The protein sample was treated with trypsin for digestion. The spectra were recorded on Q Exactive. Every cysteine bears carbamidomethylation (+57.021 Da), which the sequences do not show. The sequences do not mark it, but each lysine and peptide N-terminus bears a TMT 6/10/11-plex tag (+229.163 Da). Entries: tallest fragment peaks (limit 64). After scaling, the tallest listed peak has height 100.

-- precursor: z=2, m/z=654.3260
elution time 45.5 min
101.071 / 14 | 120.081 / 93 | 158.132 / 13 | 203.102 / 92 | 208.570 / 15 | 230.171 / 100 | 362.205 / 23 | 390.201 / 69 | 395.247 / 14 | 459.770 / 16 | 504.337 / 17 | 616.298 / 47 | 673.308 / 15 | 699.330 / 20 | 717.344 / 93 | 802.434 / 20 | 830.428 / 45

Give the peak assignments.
[(101.071, "imm Q"), (120.081, "imm F"), (203.102, "y2"), (230.171, "whole tag"), (362.205, "a1"), (390.201, "b1"), (616.298, "b3"), (699.330, "b4-18"), (717.344, "b4"), (802.434, "a5"), (830.428, "b5")]

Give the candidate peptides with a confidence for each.
CPETLFQPS
Confidence: firm, 99%

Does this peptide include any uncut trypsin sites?
Count: 0.

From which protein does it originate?
Actin alpha 1, skeletal muscle a isoform X1 (acta1a, A0AB32TN73), residues 259 to 267 (other genes whose proteins hold it: 6).